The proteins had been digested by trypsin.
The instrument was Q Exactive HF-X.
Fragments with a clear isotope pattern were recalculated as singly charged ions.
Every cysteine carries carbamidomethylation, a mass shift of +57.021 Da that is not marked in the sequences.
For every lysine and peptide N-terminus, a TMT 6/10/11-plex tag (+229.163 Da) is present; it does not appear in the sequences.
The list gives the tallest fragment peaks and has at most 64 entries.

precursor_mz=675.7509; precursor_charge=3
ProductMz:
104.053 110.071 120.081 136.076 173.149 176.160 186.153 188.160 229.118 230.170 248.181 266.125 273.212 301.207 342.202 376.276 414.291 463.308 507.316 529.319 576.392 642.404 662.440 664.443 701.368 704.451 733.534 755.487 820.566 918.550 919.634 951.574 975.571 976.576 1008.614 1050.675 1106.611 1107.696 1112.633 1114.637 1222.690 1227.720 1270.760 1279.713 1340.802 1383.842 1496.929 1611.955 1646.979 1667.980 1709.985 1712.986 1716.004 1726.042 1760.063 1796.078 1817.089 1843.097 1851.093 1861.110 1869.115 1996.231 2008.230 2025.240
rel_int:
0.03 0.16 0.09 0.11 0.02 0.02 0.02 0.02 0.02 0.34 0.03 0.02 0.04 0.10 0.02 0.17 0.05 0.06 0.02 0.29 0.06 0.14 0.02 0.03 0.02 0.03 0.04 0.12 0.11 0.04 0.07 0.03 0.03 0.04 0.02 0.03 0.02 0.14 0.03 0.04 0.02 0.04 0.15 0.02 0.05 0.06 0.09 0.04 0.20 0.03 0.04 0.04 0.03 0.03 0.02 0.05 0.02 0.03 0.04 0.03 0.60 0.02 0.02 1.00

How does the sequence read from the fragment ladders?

The neutral mass is 2024.231 Da for the 3+ precursor at m/z 675.7509.

y series (read from the C-terminus; start 19.018, water plus a proton):
y1 376.276: +357.258 = K(+229.16)
y2 733.534: +357.258 = K(+229.16)
y3 820.566: +87.032 = S
y4 919.634: +99.068 = V
y5 1050.675: +131.041 = M
y6 1107.696: +57.021 = G
y7 1270.760: +163.064 = Y
y8 1383.842: +113.082 = L/I
y9 1496.929: +113.087 = L/I
y10 1611.955: +115.026 = D
Taking the last y ion from MH+ leaves 413.28 = perhaps A + L/I, after taking off the terminal +229.16 (order unknown)

b series | from N-terminus | start H+ (1.007):
b1 301.207: +300.200 = A with the terminal +229.16
b2 414.291: +113.084 = L/I
b3 529.319: +115.028 = D
b4 642.404: +113.085 = L/I
b5 755.487: +113.083 = L/I
b6 918.550: +163.063 = Y
b7 975.571: +57.021 = G
b8 1106.611: +131.040 = M

The match is the peptide ALDLLYGMVSKK. Its calculated mass is 2024.231 Da. The ladders do not distinguish L from I.

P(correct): 99%
Fragment ions:
| m/z | ion |
|---|---|
| 104.053 | immonium M |
| 136.076 | immonium Y |
| 230.170 | intact tag |
| 273.212 | a1+ |
| 301.207 | b1+ |
| 342.202 | internal LDL |
| 376.276 | y1+ |
| 414.291 | b2+ |
| 529.319 | b3+ |
| 642.404 | b4+ |
| 733.534 | y2+ |
| 755.487 | b5+ |
| 820.566 | y3+ |
| 918.550 | b6+ |
| 919.634 | y4+ |
| 975.571 | b7+ |
| 1050.675 | y5+ |
| 1106.611 | b8+ |
| 1107.696 | y6+ |
| 1270.760 | y7+ |
| 1383.842 | y8+ |
| 1496.929 | y9+ |
| 1611.955 | y10+ |
| 2025.240 | prec+ |